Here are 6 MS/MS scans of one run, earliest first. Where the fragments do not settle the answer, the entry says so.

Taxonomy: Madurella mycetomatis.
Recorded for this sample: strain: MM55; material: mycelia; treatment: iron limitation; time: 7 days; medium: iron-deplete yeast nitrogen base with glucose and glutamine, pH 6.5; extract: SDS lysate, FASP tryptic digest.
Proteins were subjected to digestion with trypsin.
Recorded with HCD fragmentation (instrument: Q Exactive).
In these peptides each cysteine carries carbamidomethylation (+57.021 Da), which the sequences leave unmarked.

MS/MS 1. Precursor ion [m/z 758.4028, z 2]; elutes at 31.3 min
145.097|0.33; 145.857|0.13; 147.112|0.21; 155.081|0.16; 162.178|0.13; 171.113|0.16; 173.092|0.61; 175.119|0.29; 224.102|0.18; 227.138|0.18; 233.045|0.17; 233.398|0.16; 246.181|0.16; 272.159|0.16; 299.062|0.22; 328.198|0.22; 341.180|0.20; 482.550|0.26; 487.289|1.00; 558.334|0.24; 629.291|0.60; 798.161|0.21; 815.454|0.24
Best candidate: TAVATDAATNLPGSVK
Probability correct: 0.90
Modifications: none
Calculated monoisotopic mass: 1514.7940 Da
Termini: one end was not made by the enzyme
Stretches of unproven order: T1-A2, A4-A8, T9-L11, P12-S14
Ions assigned: a2 = 145.097, y1 = 147.112, b2-H2O = 155.081, AV internal = 171.113, b2 = 173.092, y2 = 246.181, b3 = 272.159, PGSV internal = 341.180, y5 = 487.289, y8 = 815.454

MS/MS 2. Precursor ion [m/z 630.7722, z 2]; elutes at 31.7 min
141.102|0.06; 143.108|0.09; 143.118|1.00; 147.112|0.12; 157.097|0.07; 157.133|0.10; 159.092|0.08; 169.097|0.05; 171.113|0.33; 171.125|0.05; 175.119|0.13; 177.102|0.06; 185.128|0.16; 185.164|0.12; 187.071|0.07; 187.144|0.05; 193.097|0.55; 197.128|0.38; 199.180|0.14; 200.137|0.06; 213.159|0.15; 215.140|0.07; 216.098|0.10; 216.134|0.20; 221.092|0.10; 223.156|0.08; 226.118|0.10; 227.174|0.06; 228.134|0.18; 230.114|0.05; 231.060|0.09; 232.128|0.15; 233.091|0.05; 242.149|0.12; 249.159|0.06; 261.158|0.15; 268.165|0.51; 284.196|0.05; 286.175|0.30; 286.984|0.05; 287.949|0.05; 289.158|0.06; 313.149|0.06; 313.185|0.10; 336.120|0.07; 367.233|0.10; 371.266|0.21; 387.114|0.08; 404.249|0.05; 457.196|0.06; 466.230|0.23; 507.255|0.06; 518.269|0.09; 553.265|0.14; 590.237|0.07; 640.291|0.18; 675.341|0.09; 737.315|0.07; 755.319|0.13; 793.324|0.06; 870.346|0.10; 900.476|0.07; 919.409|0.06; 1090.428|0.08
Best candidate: GIGYDDSSKGFD
Probability correct: 0.99
Modifications: none
Calculated monoisotopic mass: 1259.5306 Da
Termini: one end was not made by the enzyme
Stretches of unproven order: G1-I2, K9-D12
Ions assigned: a2 = 143.118, b2 = 171.113, a3 = 200.137, b3 = 228.134, GYD internal = 336.120, y4 = 466.230, y5 = 553.265, y6 = 640.291, y7-H2O = 737.315, y7 = 755.319, y8 = 870.346, y10 = 1090.428

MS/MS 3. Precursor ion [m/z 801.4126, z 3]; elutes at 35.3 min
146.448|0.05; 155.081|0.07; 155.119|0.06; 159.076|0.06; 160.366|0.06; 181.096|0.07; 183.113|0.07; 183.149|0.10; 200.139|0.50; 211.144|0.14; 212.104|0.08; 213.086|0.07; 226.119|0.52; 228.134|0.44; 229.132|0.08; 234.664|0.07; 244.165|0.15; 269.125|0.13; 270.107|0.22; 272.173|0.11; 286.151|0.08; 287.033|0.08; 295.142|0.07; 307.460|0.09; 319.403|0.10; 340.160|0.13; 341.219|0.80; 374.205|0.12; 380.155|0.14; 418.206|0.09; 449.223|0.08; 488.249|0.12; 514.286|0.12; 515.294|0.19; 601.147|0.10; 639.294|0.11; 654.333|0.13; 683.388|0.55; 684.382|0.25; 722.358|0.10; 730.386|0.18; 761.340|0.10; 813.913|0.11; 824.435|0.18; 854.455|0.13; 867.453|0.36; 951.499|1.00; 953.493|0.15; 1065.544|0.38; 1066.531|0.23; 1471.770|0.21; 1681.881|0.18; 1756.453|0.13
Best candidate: GGPQGPDIPIYNKNPGNPAATAPR
Probability correct: 0.90
Modifications: none
Calculated monoisotopic mass: 2401.2139 Da
Termini: one end was not made by the enzyme
Stretches of unproven order: G1-P3, G5-I8, P9-Y11, N12-K13, G16-N17, P18-A19, A20-A22, P23-R24
Ions assigned: b3 = 212.104, NPG internal = 269.125, GPD internal = 270.107, y2 = 272.173, b4 = 340.160, b5-NH3 = 380.155, PIYN internal = 488.249, y5 = 515.294, y13(2+) = 654.333, y7 = 683.388, b8 = 722.358, PIYNKN internal = 730.386, y9 = 854.455, y10 = 951.499, y11 = 1065.544

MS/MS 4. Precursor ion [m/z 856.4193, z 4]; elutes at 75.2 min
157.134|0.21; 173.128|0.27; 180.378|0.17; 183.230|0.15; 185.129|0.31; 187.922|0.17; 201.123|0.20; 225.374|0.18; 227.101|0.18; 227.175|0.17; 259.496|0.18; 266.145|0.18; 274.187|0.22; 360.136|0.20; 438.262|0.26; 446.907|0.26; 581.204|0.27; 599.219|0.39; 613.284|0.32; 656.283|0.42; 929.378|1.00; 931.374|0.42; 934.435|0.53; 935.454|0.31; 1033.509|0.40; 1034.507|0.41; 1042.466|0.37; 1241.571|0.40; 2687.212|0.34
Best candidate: RVQNFSSDVKDAENYTVLLAQIGSEYGCTR at M+2
Probability correct: 0.40
Runners-up: RVQNFSSDVKDAEN(+0.98)YTVLLAQIGSEYGCTR at M+1 [0.15]
The extra dalton could be deamidation or an isotope peak.
Ions assigned, assuming the first: y5 = 656.283, y8 = 929.378, b8 = 934.435, b9 = 1033.509, b9 M+1 = 1034.507, y9 = 1042.466, y11 = 1241.571

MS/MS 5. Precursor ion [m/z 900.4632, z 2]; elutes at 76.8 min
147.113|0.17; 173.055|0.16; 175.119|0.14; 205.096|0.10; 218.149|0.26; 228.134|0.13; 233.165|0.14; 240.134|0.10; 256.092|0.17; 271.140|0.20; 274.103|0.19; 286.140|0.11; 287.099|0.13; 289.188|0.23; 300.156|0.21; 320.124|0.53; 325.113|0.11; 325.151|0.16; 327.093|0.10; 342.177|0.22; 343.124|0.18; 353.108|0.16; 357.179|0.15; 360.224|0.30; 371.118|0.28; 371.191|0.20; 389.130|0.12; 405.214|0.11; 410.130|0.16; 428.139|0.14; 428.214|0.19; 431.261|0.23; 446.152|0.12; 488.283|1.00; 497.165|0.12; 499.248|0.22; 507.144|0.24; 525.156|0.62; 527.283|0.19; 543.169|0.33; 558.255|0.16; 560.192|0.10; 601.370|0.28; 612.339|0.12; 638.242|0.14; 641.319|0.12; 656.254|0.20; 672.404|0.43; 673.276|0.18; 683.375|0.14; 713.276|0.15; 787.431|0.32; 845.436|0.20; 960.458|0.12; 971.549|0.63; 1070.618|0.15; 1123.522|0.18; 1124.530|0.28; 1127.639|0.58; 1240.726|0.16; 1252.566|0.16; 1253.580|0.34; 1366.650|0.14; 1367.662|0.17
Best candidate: N(+0.98)GTDGNLGVAIDAIGAAAAK
Probability correct: 0.95
Modifications: deamidation on N1
Calculated monoisotopic mass: 1798.9061 Da
Stretches of unproven order: N1-G2, A10-I11
Ions assigned: y1 = 147.113, b2 = 173.055, y2 = 218.149, NL internal = 228.134, b3-H2O = 256.092, GAAA internal = 271.140, b3 = 274.103, DGN internal = 287.099, y3 = 289.188, AID internal = 300.156, GNLG internal = 342.177, DAIG internal = 357.179, y4 = 360.224, b4-H2O = 371.118, AIDA internal = 371.191, b4 = 389.130, b5-H2O = 428.139, y5 = 431.261, b5 = 446.152, y6 = 488.283, b6-NH3 = 543.169, b6 = 560.192, y7 = 601.370, b7-NH3 = 656.254, y8 = 672.404, b7 = 673.276, b8-NH3 = 713.276, y9 = 787.431, y11 = 971.549, y12 = 1070.618, y13 = 1127.639, y14 = 1240.726

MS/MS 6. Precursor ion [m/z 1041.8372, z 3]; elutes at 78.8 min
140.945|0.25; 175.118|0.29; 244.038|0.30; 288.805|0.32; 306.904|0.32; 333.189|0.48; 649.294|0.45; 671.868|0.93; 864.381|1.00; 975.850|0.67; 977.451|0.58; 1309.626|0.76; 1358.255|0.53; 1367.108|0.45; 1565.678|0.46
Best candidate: SAGEQGSPAAVGVGSSSISALGQFLGASSNDTGR at M+1
Probability correct: 0.60
Ions assigned: y1 = 175.118, y3 = 333.189, y6 = 649.294, y9 = 864.381, y10 = 977.451, y13 = 1309.626